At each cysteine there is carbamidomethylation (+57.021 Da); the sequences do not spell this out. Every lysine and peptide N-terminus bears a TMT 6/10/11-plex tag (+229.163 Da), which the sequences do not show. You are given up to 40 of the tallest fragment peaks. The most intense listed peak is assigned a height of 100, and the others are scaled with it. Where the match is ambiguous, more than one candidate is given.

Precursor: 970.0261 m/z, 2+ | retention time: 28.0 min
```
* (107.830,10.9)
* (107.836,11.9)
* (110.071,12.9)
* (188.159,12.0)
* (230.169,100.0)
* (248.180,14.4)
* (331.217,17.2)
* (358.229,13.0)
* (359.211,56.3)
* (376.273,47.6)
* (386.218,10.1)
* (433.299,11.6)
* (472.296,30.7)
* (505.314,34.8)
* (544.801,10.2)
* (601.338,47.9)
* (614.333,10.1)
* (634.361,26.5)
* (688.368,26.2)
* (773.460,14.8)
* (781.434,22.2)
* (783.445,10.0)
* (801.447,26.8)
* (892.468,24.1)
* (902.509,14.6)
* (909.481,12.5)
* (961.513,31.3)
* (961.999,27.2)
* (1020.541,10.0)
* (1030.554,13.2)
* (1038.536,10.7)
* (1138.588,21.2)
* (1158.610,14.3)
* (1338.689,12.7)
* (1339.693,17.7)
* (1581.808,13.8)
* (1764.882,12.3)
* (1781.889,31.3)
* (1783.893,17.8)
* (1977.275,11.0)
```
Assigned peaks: 230.169 intact tag; 359.211 b1; 601.338 b3; 376.273 y1; 505.314 y2; 961.513 precursor-NH3²⁺; 472.296 b2; 801.447 b5; 634.361 y3; 688.368 b4; 892.468 y5-NH3; 781.434 y4; 1138.588 y7; 1339.693 y9 13C; 331.217 a1; 773.460 a5; 902.509 b6; 1158.610 b8; 1030.554 b7; 1338.689 y9; 909.481 y5; 783.445 b5-H2O
Proposed peptide: EIESLTQQFEEK (0.99)
Modifications: only the fixed ones
Elemental formula: C80[13C]8H141N17[15N]2O29
Intensity explained: 71%
Backbone bonds with an ion: 11 of 11
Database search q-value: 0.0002
From protein: Myosin-11 (MYH11, P10587)

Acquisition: Sample: Gallus gallus. Sample conditions: strain: specific-pathogen-free chicken; material: bursa of Fabricius; fraction: 5. The digest was prepared with trypsin. The instrument was Q Exactive Plus, and the fragmentation method was HCD.